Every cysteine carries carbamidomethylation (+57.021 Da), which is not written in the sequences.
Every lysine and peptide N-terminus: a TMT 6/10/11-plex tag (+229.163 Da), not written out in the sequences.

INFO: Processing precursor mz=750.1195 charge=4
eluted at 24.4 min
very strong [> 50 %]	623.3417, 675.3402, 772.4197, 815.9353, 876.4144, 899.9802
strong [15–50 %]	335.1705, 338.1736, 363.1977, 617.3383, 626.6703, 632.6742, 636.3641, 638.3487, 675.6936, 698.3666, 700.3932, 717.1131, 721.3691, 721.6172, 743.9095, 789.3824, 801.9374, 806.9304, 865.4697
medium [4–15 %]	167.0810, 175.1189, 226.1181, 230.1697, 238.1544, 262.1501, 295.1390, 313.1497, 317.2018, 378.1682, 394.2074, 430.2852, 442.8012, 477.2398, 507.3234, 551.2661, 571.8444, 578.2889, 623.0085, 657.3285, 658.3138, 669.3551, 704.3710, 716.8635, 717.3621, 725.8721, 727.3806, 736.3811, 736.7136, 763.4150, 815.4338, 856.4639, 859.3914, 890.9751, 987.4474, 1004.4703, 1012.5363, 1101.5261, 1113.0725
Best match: SIPKEEEQSGSVS[Phospho]PQSNPTNTSR, 85% / SIPKEEEQSGS[Phospho]VSPQSNPTNTSR, 10%
The site of the modification is ambiguous.
Mods: phosphorylation on S13
Chemical formula: C115[13C]8H204N33[15N]2O49P
Error: -0.2 ppm
Protein: Eukaryotic translation initiation factor 4B (eif4bb, F1Q8G3)
Protein positions: 341-363
Order not fixed by the main ion series: P3-K4
Marked peaks, assuming the first: y1 (175.1189), y2 (262.1501), y3 (363.1977), y4 (477.2398), y5 (578.2889), y6 (675.3402), y6(2+) (338.1736), y7 (789.3824), y8 (876.4144), y9 (1004.4703), y10 (1101.5261), y10(2+) (551.2661), b1 (317.2018), b2 (430.2852), b4(2+) (442.8012), b5(2+) (507.3234), b6(2+) (571.8444), b7(2+) (636.3641), b8(2+) (700.3932), b9(2+) (743.9095), b10(2+) (772.4197), b11(2+) (815.9353), b12(2+) (865.4697), y6-H2O (657.3285), y6-NH3 (658.3138), y8-NH3 (859.3914), y9-NH3 (987.4474), b10-H2O(2+) (763.4150), b11-H2O(2+) (806.9304), b12-H2O(2+) (856.4639), b13-H3PO4(2+) (899.9802), b15-H3PO4(2+) (1012.5363), b17-H3PO4(2+) (1113.0725), internal PQ (226.1181), internal PQS-H2O (295.1390), internal PQS (313.1497), cleaved tag (230.1697)

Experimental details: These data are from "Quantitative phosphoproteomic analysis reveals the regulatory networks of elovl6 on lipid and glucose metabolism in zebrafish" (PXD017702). The sample material stems from Danio rerio. The sample: material: liver; extract: IMAC phosphopeptide enrichment; tmt mix: wild type and elovl6 knockout livers. Digested with trypsin. Instrument and fragmentation method: Q Exactive Plus, HCD.